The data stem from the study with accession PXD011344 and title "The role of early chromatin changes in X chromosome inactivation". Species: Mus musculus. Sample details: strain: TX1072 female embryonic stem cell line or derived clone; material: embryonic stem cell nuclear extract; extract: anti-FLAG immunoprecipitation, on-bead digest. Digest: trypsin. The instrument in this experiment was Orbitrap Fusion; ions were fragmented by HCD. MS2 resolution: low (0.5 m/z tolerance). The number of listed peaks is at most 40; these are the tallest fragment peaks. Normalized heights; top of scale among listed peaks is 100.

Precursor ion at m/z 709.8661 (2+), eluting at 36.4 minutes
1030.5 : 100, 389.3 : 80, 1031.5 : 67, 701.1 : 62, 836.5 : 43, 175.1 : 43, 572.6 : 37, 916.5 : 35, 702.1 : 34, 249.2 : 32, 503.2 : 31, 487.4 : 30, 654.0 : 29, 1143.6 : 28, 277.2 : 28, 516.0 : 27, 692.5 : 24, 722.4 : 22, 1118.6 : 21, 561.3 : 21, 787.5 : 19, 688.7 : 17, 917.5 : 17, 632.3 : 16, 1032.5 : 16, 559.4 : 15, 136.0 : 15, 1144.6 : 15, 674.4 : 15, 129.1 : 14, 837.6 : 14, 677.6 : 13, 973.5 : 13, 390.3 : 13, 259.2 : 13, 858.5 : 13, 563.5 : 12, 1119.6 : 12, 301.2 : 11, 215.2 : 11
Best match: GSRSDELLGDLTR [confident, 99%]
Modifications: none
Elemental formula: C57H99N19O23
Mass error: +1.1 ppm
Explained intensity: 56%
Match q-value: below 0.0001
Organism: Mus musculus
Precursor neutral mass: 1417.718 Da
Fragment matches:
ion	m/z
y1	175.1
y3	389.3
y5	561.3
y6	674.4
y7	787.5
y8	916.5
y10	1118.6
b3	301.2
b5	503.2
b6	632.3
b8	858.5
b10	1030.5
b11	1143.6
b11++	572.6
y2-NH3	259.2
precursor-H2O++	701.1
y3 M+1	390.3
y8 M+1	917.5
y10 M+1	1119.6
b11 M+1	1144.6